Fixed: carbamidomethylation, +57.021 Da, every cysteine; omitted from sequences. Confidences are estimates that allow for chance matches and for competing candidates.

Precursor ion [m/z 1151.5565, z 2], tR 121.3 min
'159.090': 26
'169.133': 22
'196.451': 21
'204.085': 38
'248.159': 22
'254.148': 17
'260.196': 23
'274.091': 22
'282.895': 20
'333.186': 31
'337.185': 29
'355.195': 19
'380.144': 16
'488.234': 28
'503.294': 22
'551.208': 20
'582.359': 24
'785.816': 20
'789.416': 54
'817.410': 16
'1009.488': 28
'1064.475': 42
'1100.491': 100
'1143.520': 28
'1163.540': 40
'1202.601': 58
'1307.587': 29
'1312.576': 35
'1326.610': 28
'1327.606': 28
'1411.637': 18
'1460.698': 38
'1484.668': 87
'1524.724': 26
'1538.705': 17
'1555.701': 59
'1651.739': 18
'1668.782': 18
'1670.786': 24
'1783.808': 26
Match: GLDWVREEDPDVLCLQETK, 0.90
Calculated monoisotopic mass: 2301.0947 Da
Error: +1.6 ppm
Explained intensity: 25%
Bond coverage: 5 of 18
Source protein: DNA-(apurinic or apyrimidinic site) endonuclease (APEX1, A0A671VI81)
Residues: 133-151
Protein's organism: Sparus aurata
Neutral mass: 2301.098 Da
Fragment ions:
ion	m/z
y2	248.159
y10	1202.601
b9	1100.491
b11	1312.576
b12	1411.637
b13	1524.724
y4-NH3	488.234
Imm-W	159.090
Probably mixed in: GPVTYDLAGTYVCDATNGIGTR, 2+, precursor 1151.04. Ions: b3 254.148, y3 333.186, b4 355.195, y5 503.294, y8 789.416, y10 1064.475, y11 1163.540, y12 1326.610, y14 1484.668, y15 1555.701, y16 1668.782, y17 1783.808

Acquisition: Sample from Sparus aurata. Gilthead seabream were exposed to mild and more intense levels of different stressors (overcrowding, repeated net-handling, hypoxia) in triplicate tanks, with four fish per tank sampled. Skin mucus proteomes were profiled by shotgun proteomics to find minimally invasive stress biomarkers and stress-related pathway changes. Proteins were digested with trypsin. Instrument of acquisition: Q Exactive.